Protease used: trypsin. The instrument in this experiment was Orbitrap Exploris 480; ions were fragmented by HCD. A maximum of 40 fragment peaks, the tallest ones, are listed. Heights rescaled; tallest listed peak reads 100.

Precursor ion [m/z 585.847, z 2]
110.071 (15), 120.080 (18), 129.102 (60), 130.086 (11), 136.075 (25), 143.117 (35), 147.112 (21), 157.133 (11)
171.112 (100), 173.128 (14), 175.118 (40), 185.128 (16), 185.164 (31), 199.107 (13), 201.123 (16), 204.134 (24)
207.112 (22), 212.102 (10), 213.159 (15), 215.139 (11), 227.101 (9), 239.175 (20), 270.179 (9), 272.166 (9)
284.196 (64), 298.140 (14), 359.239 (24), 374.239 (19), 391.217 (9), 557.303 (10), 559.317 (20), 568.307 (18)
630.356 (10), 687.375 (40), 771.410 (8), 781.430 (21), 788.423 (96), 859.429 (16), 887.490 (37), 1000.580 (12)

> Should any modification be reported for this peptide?
No modification to report.

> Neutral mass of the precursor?
1169.679 Da. Working: subtract the proton mass 1.00728 from the m/z, then multiply by 2.

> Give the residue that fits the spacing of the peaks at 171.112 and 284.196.
The spacing comes out at 113.084. That corresponds to leucine or isoleucine (L/I), residue mass 113.084.

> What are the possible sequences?
  VALVTGAGQGIGK	99%

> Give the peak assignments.
b2 171.11; y9 788.42; b3 284.20; y1-18 129.10; y8 687.38; y10 887.49; a2 143.12; int. LV-28 185.16; y2 204.13; y1 147.11; y6 559.32; y4 374.24; int. AL 185.13; int. VT 201.12; int. LV 213.16; int. VT-28 173.13; y11 1000.58; y1-17 130.09; int. AL-28 157.13; y7 630.36

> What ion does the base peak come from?
m/z 171.112 is b2: the first 2 residues (VA), charge 1+.